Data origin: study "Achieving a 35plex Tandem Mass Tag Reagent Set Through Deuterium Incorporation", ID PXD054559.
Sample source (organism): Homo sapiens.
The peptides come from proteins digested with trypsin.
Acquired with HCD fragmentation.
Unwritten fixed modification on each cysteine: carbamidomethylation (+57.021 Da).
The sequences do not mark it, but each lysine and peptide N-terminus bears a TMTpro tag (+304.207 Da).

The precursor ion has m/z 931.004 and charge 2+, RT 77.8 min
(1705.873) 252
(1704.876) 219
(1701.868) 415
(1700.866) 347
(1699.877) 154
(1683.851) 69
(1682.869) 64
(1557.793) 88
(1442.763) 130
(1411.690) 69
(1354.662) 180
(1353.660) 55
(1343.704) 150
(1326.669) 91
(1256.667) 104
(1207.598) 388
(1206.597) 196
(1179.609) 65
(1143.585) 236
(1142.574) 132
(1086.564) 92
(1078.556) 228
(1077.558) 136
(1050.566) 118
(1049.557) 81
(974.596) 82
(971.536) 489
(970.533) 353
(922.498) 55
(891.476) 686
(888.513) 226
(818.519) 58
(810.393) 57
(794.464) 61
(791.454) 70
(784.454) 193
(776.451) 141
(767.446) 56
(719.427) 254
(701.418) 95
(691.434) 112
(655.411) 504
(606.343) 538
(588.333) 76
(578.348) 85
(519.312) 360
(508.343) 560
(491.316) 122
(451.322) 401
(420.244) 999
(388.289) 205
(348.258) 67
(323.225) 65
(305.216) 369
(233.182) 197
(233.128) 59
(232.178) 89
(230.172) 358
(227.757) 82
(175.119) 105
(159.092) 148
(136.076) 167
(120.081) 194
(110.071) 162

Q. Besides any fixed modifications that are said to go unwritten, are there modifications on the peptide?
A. No, nothing to report.

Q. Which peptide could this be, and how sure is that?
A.
#1 DVSLGDWEFGK [almost certain, 99%]

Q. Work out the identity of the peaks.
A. 451.322 y1, 508.343 y2, 655.411 y3, 784.454 y4, 970.533 y5, 1142.574 y7, 420.244 b1, 519.312 b2, 606.343 b3, 719.427 b4, 776.451 b5, 891.476 b6, 1077.558 b7, 1206.597 b8, 1353.660 b9, 588.333 b3-H2O, 701.418 b4-H2O, 491.316 a2, 578.348 a3, 691.434 a4, 1049.557 a7, 922.498 precursor-NH3++, 120.081 imm F, 159.092 imm W, 305.216 whole tag